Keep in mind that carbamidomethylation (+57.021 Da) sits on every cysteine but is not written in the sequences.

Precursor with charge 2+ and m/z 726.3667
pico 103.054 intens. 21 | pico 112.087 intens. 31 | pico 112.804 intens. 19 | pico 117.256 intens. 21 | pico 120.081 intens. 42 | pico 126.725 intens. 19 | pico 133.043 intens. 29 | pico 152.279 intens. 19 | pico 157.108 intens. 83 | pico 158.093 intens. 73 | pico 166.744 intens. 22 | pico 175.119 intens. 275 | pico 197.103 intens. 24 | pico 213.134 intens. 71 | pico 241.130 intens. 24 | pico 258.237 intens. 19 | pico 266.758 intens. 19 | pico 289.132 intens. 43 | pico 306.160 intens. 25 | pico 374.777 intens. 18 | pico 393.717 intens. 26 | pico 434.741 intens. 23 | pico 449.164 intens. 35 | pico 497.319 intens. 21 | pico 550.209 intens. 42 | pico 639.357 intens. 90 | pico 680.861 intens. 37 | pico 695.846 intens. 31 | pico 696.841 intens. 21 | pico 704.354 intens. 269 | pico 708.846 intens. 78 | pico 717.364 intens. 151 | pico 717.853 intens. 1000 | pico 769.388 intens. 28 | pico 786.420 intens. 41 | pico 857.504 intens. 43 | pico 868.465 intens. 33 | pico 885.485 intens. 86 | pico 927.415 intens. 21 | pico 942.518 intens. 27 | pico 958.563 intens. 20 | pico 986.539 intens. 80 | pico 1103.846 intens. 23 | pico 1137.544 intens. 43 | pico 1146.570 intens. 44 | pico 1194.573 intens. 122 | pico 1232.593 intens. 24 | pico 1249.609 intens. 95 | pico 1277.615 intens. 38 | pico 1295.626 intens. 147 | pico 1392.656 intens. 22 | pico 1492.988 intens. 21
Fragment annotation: 175.119 [y1 +R] | 306.160 [y2 +M] | 927.415 [y7] | 1137.544 [y9 +PL] | 1194.573 [y10 +G] | 1295.626 [y11 +T] | 639.357 [b6] | 786.420 [b7 +F] | 393.717 [b7^2] | 885.485 [b8 +V] | 986.539 [b9 +T] | 1146.570 [b10 +C] | 1277.615 [b11 +M] | 157.108 [y1-H2O] | 158.093 [y1-NH3] | 289.132 [y2-NH3] | 449.164 [y3-NH3] | 550.209 [y4-NH3] | 241.130 [b2-NH3] | 769.388 [b7-NH3] | 868.465 [b8-NH3] | 434.741 [b8-NH3^2] | 1249.609 [a11] | 717.364 [precursor-H2O^2] | 717.853 [precursor-NH3^2] | 112.087 [imm R-NH3] | 120.081 [imm F] | 133.043 [imm C(cam)]
Match: RTGPLNFVTCMR (prob. 99%)
Mods: only the fixed ones | Chemical formula: C61H102N20O17S2 | Calculated mass: 1450.7173 Da | Bonds covered: 10 of 11 | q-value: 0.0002 | Species: Homo sapiens | Precursor neutral mass: 1450.719 Da | Residues the ladder does not order: P4-L5

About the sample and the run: Sampled organism(s): Homo sapiens. Sample conditions: run type: fraction series; material: kidney cortex biopsy, pooled; fraction: gel slice 16. Protein digestion was performed with trypsin. The instrument used was Q Exactive HF.